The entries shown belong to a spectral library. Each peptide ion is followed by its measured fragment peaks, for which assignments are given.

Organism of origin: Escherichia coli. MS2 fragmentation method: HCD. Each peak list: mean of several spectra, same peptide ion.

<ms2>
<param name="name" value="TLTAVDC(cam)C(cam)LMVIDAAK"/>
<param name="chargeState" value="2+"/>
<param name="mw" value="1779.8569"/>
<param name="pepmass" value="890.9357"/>
<mass_to_charge>129.102 130.086 133.043 136.076 143.118 145.097 147.113 155.081 169.133 171.113 173.092 175.119 183.113 185.165 187.144 197.128 200.139 201.123 213.160 215.139 218.150 227.139 254.150 268.165 270.181 272.160 276.065 286.139 289.187 298.176 300.155 316.186 321.068 341.218 343.198 345.086 351.203 355.197 369.213 373.208 387.185 387.225 404.214 405.163 434.153 436.095 458.170 458.297 468.282 486.292 517.298 549.179 565.193 616.366 680.219 747.407 780.290 860.492 1020.521 1180.552 1295.579 1394.648 1465.682 1566.731</mass_to_charge>
<intensity>16.9 7.8 4.5 14.2 9.8 16.2 15.8 3.9 3.5 6.9 37.1 11.1 3.9 7.3 100.0 6.5 5.8 5.2 5.0 69.7 14.0 4.8 6.7 6.0 4.0 15.3 3.9 5.0 18.5 43.9 3.4 29.0 3.6 8.2 5.2 4.2 6.1 8.7 55.2 4.5 7.9 17.7 38.3 3.8 5.9 7.1 5.8 5.3 10.4 6.5 35.5 10.1 4.3 24.1 11.1 23.9 4.6 14.1 17.5 22.4 62.5 24.0 13.3 10.9</intensity>
<label>"y1-H2O" "y1-NH3" "imm. C(cam)" "" "int AV-CO" "int TA-CO" "y1" "int TA-H2O" "" "int AV" "int TA" "" "" "int VI-CO" "a2" "b2-H2O" "y2-H2O" "y2-NH3" "int VI" "b2" "y2" "" "" "" "" "y3-NH3" "int DC(cam)" "int AVD" "y3" "b3-H2O" "int IDA" "b3" "int C(cam)C(cam)" "" "" "" "" "" "b4-H2O" "" "y4-NH3" "b4" "y4" "int C(cam)LM" "int C(cam)C(cam)L" "int DC(cam)C(cam)" "" "a5" "b5-H2O" "b5" "y5" "int DC(cam)C(cam)L" "int C(cam)C(cam)LM" "y6" "" "y7" "" "y8" "y9" "y10" "y11" "y12" "y13" "y14"</label>
</ms2>
ID confidence: 0.99